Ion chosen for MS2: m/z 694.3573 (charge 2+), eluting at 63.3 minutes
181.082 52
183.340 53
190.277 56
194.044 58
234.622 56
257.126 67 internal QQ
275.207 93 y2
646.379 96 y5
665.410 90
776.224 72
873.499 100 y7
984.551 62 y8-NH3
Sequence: [+42.0106]-SEQQVQELEKK, very likely, 90%
Modified residues: acetylation on the N-terminus; Calculated mass: 1386.6991 Da; Error: +0.7 ppm; Cleavages seen: 3 of 10; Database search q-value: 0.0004; From protein: Transcription termination/antitermination protein NusG (nusG, O67757); Measured neutral mass: 1386.700 Da; Residues whose order the peaks leave open: S1-Q4, V5-Q6, E7-E9

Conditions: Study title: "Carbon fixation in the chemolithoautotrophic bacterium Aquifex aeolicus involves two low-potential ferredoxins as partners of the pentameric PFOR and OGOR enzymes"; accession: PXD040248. Organism: Aquifex aeolicus. Sample conditions: strain: VF5; material: cells; medium: SME mineral medium with H2/CO2 and thiosulfate; time: late exponential phase; extract: soluble fraction. Digestion was done with trypsin. Instrument: Q Exactive (fragmentation by HCD).